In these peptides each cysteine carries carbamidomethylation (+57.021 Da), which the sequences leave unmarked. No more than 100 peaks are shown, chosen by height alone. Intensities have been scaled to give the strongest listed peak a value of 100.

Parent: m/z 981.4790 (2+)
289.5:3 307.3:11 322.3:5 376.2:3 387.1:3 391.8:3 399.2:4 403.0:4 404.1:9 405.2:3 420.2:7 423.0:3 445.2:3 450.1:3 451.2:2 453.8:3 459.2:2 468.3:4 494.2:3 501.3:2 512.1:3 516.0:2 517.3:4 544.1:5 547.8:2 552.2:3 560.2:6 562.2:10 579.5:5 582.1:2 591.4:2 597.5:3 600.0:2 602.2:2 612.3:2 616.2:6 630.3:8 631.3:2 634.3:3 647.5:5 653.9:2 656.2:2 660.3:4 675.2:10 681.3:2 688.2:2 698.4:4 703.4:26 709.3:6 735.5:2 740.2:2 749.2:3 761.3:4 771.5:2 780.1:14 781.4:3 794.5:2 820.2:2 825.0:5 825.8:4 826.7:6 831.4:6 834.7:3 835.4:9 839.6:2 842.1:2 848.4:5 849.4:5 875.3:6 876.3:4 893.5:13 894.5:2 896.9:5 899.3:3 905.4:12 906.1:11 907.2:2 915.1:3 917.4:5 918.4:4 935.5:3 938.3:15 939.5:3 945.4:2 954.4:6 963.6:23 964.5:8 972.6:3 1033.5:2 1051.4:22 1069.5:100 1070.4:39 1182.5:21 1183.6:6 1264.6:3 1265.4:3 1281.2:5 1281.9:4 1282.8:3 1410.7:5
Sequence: FFQEEVIPHHTEWEK[Label:13C(6)]
Assignment confidence: 0.99
Mods: a heavy SILAC label on K15; Elemental formula: C86[13C]6H126N22O26; Cleavages seen: 8 of 14; Protein match: Long-chain specific acyl-CoA dehydrogenase, mitochondrial (Acadl, P51174)
Peak identities: 423.0 -> b3 | 468.3 -> y3 | 552.2 -> b4 | 698.4 -> y5 | 780.1 -> b6 | 835.4 -> y6 | 893.5 -> b7 | 894.5 -> b7 13C | 905.4 -> b14²⁺ | 954.4 -> y7-H2O | 1051.4 -> y8-H2O | 1069.5 -> y8 | 1070.4 -> y8 13C | 1182.5 -> y9 | 1183.6 -> y9 13C | 1410.7 -> y11

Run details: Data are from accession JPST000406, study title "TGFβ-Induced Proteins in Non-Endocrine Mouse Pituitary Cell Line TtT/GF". Sample source (organism): Mus musculus. The sample: strain: TtT/GF; material: cultured cells; silac mix: vehicle (light) and TGFβ (heavy); fraction: fraction 6. Enzymatic digestion was performed using trypsin. Instrument: LTQ Orbitrap. Fragments were measured at unit resolution, so match them within 0.5 m/z.